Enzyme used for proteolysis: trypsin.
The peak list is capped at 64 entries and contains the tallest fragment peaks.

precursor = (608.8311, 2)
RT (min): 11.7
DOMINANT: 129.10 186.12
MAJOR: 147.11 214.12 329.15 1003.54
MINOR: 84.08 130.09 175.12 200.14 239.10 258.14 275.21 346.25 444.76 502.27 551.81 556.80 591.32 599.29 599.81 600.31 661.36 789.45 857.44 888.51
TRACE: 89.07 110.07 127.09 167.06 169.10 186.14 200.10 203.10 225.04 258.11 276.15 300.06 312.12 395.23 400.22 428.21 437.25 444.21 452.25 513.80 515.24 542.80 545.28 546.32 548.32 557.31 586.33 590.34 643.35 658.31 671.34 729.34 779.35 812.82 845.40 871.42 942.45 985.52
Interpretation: NVDVKDAEAKK, probability 99%
PTMs: none | Elemental formula: C51H89N15O19 | Calculated mass: 1215.6459 Da | Precursor error: +1.4 ppm | Explained intensity: 74% | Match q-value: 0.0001 | Order not fixed by the main ion series: A7-E8
Identified fragments:
| m/z | ion |
|---|---|
| 147.11 | y1+ |
| 275.21 | y2+ |
| 346.25 | y3+ |
| 546.32 | y5+ |
| 661.36 | y6+ |
| 789.45 | y7+ |
| 395.23 | y7++ |
| 888.51 | y8+ |
| 444.76 | y8++ |
| 1003.54 | y9+ |
| 502.27 | y9++ |
| 551.81 | y10++ |
| 214.12 | b2+ |
| 329.15 | b3+ |
| 428.21 | b4+ |
| 671.34 | b6+ |
| 871.42 | b8+ |
| 942.45 | b9+ |
| 129.10 | y1-H2O+ |
| 130.09 | y1-NH3+ |
| 643.35 | y6-H2O+ |
| 985.52 | y9-H2O+ |
| 542.80 | y10-H2O++ |
| 312.12 | b3-NH3+ |
| 186.12 | a2+ |
| 400.22 | a4+ |
| 600.31 | prec-NH3++ |
| 200.14 | int(AK) |
| 444.21 | int(KDAE) |
| 84.08 | imm K-NH3 |